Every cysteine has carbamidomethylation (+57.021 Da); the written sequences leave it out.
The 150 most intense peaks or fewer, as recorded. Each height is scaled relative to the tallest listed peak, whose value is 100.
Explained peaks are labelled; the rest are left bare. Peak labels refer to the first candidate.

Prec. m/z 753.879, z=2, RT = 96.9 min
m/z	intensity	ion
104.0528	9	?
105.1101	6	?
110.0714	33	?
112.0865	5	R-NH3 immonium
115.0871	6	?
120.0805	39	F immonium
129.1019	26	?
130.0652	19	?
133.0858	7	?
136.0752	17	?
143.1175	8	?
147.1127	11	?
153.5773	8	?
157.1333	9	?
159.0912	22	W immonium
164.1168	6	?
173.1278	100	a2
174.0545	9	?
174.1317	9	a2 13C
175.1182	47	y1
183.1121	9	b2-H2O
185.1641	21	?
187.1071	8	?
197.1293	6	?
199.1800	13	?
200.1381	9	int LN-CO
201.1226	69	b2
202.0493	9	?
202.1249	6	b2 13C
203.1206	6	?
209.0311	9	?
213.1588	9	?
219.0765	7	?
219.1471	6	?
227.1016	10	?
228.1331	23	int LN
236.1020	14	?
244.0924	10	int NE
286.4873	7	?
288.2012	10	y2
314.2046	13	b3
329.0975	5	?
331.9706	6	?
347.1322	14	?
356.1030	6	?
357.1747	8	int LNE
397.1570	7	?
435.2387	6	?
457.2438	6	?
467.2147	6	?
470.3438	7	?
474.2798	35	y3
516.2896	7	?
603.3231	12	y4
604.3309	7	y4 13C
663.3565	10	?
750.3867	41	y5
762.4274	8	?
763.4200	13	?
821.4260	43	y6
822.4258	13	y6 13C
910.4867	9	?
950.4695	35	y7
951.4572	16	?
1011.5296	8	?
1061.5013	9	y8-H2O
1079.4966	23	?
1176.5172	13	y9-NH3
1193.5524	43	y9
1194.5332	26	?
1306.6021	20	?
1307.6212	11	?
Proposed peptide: SLLNEEAFEWLR
Est. probability: 99%
Modifications: none | Matched intensity: 55% | Backbone bonds with an ion: 9 of 11 | Protein: Transcriptional regulator, NifA subfamily, Fis Family (NITMOv2_4144, A0A0K2GHW8) | Residues: 156-167 | Observed mass: 1505.743 Da

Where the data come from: Source organism: Nitrospira moscoviensis. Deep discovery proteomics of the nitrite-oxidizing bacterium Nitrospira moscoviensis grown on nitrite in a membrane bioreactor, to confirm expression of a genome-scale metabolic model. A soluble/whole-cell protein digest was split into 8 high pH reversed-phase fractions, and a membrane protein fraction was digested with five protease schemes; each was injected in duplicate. Sample details: run type: fraction series; strain: M-1; genome: NZ_CP011801.1; material: cells; medium: NOB mineral salts medium with nitrite; setting: membrane bioreactor, steady state; extract: soluble protein fraction, high pH reversed-phase fractionated; fraction: high pH fraction 8. Peptides were generated by digestion with trypsin. Spectra were acquired on Q Exactive.